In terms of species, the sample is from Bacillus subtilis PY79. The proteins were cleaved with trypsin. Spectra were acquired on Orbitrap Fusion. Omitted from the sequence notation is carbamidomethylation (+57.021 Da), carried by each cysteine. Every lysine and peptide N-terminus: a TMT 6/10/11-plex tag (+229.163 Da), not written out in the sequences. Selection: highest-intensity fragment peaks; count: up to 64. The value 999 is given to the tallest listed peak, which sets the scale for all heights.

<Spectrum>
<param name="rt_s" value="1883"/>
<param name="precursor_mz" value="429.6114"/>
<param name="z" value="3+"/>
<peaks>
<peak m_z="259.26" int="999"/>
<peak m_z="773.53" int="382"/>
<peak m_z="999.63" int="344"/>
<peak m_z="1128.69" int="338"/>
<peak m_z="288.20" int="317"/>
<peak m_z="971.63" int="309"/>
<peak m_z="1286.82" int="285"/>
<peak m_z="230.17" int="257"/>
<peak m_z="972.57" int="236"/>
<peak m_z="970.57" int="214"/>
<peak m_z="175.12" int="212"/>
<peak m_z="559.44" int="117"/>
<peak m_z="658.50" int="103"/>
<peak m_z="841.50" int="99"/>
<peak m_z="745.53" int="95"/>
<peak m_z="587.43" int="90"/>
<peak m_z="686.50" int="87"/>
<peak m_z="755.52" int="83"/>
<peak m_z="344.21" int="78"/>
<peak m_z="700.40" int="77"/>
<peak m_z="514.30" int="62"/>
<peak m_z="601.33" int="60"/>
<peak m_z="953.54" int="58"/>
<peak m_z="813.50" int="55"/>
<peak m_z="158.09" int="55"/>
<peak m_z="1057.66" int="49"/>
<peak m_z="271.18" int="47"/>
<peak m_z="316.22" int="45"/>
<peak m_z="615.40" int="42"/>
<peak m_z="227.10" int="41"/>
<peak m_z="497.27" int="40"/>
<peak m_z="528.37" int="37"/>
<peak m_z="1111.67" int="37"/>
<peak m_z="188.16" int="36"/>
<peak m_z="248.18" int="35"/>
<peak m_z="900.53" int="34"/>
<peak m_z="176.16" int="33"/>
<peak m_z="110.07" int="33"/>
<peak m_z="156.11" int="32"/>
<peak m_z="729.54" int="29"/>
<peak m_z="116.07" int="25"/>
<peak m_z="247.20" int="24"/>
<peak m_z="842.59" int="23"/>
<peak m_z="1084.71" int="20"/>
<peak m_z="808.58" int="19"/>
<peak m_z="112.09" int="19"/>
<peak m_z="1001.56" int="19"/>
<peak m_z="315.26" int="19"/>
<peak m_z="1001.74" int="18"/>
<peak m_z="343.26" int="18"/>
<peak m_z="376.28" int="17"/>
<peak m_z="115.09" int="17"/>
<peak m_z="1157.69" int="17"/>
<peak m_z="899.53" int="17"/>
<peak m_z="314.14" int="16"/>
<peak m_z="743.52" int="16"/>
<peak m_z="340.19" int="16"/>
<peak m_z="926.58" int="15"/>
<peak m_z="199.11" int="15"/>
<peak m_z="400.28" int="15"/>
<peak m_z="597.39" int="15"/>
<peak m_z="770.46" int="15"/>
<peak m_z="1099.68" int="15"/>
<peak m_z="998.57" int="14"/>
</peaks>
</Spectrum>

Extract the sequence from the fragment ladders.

The 3+ precursor at m/z 429.6114 corresponds to a neutral mass of 1285.812 Da.

y series, read from the C-terminus, beginning at water plus a proton (19.018):
y1 175.12: +156.10 = R
y2 288.20: +113.08 = L/I
y4 514.30: +226.10 = a gap that could be E + P
y5 601.33: +87.03 = S
y6 700.40: +99.07 = V
Subtract the last y ion from the whole peptide (MH+): 586.42 = K(+229.16) with the terminal +229.16

b series, read from the N-terminus, beginning at a proton (1.007):
b1 587.43: +586.42 = K(+229.16) with the terminal +229.16
b2 686.50: +99.07 = V
b3 773.53: +87.03 = S
b5 999.63: +226.10 = a gap that could be E + P
MH+ less water exceeds the last b ion by 269.18, corresponding to a gap that could be L/I + R

From these steps alone: KVS[gap 226.10]LR. Any L could be I.

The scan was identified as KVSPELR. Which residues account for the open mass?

226.10 Da is PE, whose residues add up to 226.095.
The whole peptide comes to 1285.812 Da, against 1285.812 measured.

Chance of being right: 99%
Assigned peaks:
773.53 → b3
999.63 → b5
288.20 → y2
971.63 → a5
1286.82 → precursor
230.17 → tag ion
175.12 → y1
559.44 → a1
658.50 → a2
745.53 → a3
587.43 → b1
686.50 → b2
755.52 → b3-H2O
700.40 → y6
514.30 → y4
601.33 → y5
158.09 → y1-NH3
271.18 → y2-NH3
497.27 → y4-NH3
112.09 → imm R-NH3
314.14 → int. SPE
340.19 → int. PEL